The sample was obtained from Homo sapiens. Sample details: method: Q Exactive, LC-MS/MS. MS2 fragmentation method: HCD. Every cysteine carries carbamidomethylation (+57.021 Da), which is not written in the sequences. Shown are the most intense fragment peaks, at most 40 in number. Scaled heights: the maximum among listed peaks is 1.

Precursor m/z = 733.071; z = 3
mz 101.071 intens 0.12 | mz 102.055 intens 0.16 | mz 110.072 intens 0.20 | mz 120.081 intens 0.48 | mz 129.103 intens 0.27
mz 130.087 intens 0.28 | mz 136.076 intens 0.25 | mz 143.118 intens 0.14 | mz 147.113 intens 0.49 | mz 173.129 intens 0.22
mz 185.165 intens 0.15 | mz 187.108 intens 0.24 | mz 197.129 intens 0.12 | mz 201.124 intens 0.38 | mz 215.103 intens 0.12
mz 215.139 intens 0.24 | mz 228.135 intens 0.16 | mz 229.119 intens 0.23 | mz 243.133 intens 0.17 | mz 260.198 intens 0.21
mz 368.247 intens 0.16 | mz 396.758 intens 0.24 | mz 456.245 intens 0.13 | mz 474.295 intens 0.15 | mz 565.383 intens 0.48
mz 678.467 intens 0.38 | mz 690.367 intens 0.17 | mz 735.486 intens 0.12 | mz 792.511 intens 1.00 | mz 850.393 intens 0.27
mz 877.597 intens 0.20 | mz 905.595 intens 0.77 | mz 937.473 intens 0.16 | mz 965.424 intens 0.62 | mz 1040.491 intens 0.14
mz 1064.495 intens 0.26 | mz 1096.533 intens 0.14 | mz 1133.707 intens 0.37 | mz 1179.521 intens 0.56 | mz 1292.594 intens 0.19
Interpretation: RLPVVIGGLLDVDCSEDVIK, near certain
PTMs: only the fixed ones
Monoisotopic mass: 2196.1824 Da
Bonds covered: 13 of 19
Ion assignments:
- b(8), 792.511
- b(9), 905.595
- y(8), 965.424
- y(10), 1179.521
- y(1), 147.113
- b(5), 565.383
- int. LD-28, 201.124
- b(6), 678.467
- b(11), 1133.707
- y(1)-17, 130.087
- y(7), 850.393
- y(1)-18, 129.103
- y(9), 1064.495
- int. DV-28, 187.108
- b(8)^2, 396.758
- int. LD, 229.119
- y(2), 260.198
- a(9), 877.597
- y(11), 1292.594
- y(6), 690.367
- Imm-E, 102.055
- int. IGG, 228.135
- b(7)^2, 368.247
- y(4), 474.295
- int. PV, 197.129
- b(7), 735.486
- int. DV, 215.103